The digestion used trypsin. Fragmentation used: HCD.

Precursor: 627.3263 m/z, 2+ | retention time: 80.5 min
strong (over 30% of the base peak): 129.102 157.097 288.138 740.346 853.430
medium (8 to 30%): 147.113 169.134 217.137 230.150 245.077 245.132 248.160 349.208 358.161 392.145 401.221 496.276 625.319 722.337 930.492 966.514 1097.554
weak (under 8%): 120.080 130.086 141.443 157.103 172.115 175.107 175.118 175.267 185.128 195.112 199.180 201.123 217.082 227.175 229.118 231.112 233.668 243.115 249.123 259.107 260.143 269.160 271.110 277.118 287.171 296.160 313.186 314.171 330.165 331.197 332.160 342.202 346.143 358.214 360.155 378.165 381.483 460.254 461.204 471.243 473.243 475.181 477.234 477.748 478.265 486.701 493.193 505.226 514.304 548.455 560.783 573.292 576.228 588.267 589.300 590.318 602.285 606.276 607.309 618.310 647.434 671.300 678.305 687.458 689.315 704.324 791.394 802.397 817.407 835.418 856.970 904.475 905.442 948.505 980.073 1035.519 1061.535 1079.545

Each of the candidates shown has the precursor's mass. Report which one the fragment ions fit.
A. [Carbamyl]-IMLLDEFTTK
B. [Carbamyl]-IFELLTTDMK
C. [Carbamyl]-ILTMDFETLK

Choice A, [Carbamyl]-IMLLDEFTTK.

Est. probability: 99%
Annotation: 147.113: y1, 248.160: y2, 349.208: y3, 496.276: y4, 625.319: y5, 740.346: y6, 853.430: y7, 966.514: y8, 1097.554: y9, 157.097: b1, 288.138: b2, 401.221: b3, 514.304: b4, 905.442: b7, 130.086: y1-NH3, 230.150: y2-H2O, 331.197: y3-H2O, 478.265: y4-H2O, 607.309: y5-H2O, 722.337: y6-H2O, 835.418: y7-H2O, 948.505: y8-H2O, 1079.545: y9-H2O, 129.102: a1, 260.143: a2, 199.180: internal-LL-CO, 201.123: internal-LD-CO, 217.082: internal-DE-CO, 217.137: internal-ML-CO, 227.175: internal-LL, 229.118: internal-LD, 231.112: internal-FT-H2O, 245.077: internal-DE, 245.132: internal-ML, 249.123: internal-FT, 259.107: internal-EF-H2O, 277.118: internal-EF, 342.202: internal-LLD, 358.161: internal-LDE, 358.214: internal-MLL, 360.155: internal-EFT-H2O, 378.165: internal-EFT, 392.145: internal-DEF, 471.243: internal-LLDE, 473.243: internal-MLLD, 493.193: internal-DEFT, 505.226: internal-LDEF, 120.080: F immonium